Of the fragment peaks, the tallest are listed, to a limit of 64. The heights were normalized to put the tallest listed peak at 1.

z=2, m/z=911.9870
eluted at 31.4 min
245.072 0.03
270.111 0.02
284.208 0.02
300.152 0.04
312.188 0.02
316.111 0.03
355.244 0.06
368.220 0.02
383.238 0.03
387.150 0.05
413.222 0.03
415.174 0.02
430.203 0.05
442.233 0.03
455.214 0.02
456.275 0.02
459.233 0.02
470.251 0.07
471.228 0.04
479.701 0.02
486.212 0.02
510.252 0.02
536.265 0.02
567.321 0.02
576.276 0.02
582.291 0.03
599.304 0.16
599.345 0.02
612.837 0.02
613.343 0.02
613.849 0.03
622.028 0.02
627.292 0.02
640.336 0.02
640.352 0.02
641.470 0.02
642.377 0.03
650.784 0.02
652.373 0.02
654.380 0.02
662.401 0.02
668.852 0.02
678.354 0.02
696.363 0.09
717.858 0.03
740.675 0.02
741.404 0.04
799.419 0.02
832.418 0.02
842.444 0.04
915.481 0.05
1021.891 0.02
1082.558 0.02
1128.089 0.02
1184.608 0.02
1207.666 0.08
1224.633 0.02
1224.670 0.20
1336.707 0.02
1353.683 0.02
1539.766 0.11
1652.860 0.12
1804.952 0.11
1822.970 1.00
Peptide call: AVLADEPLTATTGIGHTR - confident, 99%
PTMs: none
Formula: C78H131N23O27
Monoisotopic mass: 1821.9585 Da
Explained intensity: 65%
Bond coverage: 9 of 17
Organism: Caulobacter vibrioides
Neutral mass: 1821.959 Da
Peptide ends: one end was not made by the enzyme
Marked peaks: {"1822.970": "prec+", "1224.670": "y12+", "599.304": "b6+", "1652.860": "y16+", "1539.766": "y15+", "696.363": "b7+", "1207.666": "y12-NH3+", "470.251": "y4+", "741.404": "y7+", "842.444": "y8+", "613.849": "y12++ M+2", "413.222": "y3+", "316.111": "internal-ADE", "678.354": "b7-H2O+", "613.343": "y12++ M+1", "1336.707": "y13-NH3+", "1082.558": "b11+", "640.352": "y6+", "612.837": "y12++", "668.852": "y13-NH3++", "455.214": "internal-DEPL"}

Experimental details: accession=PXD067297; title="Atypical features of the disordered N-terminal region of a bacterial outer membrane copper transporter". Organism: Caulobacter vibrioides NA1000. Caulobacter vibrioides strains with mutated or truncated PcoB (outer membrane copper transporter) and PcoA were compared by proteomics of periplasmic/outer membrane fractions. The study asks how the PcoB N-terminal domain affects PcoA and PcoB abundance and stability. Sample details: strain: NA1000; medium: PYE. Digestion enzyme: trypsin. The instrument in this experiment was timsTOF Pro.